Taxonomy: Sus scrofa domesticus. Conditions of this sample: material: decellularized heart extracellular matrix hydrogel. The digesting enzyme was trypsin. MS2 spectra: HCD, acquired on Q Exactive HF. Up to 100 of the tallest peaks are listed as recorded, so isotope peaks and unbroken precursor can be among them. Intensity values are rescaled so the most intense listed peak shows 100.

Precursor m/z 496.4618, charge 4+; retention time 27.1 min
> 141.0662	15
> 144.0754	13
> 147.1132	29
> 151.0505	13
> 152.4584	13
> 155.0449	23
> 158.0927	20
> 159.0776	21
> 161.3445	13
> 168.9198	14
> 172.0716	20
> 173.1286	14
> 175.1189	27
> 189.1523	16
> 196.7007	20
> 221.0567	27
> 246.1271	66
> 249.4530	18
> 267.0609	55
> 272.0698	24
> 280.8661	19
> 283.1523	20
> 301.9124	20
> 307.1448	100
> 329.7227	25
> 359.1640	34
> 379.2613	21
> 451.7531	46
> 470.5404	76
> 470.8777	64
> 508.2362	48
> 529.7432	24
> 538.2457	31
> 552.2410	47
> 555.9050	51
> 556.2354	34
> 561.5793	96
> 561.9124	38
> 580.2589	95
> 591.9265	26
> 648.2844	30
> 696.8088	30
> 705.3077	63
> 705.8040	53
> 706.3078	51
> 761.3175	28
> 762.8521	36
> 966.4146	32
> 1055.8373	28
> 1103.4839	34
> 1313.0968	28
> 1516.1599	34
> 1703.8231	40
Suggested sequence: NGEC[+57.0215]INDRGSYHC[+57.0215]IC[+57.0215]K
Assignment confidence: 99%
Competing matches: none
Modified residues: carbamidomethylation on C4, carbamidomethylation on C13 and carbamidomethylation on C15
Monoisotopic mass: 1981.8193 Da
Mass error: -0.6 ppm
Cleavages seen: 9 of 15
Measured neutral mass: 1981.818 Da
Order not fixed by the main ion series: N1-G2, D7-Y11, C13-I14
Assigned peaks: 144.0754 a2; 147.1132 y1; 155.0449 b2-NH3; 172.0716 b2; 307.1448 y2; 359.1640 y5++; 470.5404 y11+++; 470.8777 y11+++ iso1; 508.2362 y12+++; 561.5793 y13+++; 561.9124 y13+++ iso1; 580.2589 y4; 648.2844 y10++; 705.3077 y11++; 705.8040 y11++ iso1; 706.3078 y11++ iso2